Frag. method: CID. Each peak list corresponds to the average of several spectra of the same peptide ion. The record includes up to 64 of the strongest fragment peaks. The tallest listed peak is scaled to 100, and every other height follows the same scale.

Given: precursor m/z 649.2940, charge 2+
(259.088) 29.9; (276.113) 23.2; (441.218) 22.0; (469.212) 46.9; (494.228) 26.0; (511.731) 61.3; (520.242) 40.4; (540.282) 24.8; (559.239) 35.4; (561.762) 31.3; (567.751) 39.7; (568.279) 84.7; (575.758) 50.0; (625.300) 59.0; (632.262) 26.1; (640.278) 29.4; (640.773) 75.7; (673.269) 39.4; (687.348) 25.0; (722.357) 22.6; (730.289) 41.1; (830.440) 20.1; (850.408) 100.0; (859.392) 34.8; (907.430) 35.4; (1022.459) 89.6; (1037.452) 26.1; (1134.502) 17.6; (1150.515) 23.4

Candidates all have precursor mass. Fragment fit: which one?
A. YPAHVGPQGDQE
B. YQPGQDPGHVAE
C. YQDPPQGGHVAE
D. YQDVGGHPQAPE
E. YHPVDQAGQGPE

Option: A; peptide: YPAHVGPQGDQE. In terms of matched b and y ions, the counts are 16 for A, 4 for B, 4 for C, 4 for D and 4 for E.

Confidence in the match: near certain
Ion assignments: 276.11 (y2 +QE), 673.27 (y6), 730.29 (y7 +G), 1037.45 (y10 +AHV), 1134.50 (y11 +P), 567.75 (y11++), 469.21 (b4), 568.28 (b5 +V), 625.30 (b6 +G), 722.36 (b7 +P), 850.41 (b8 +Q), 907.43 (b9 +G), 1022.46 (b10 +D), 511.73 (b10++), 1150.52 (b11 +Q), 575.76 (b11++), 259.09 (y2-NH3), 559.24 (y11-NH3++), 441.22 (a4), 540.28 (a5), 640.28 (precursor-H2O++), 640.77 (precursor-NH3++)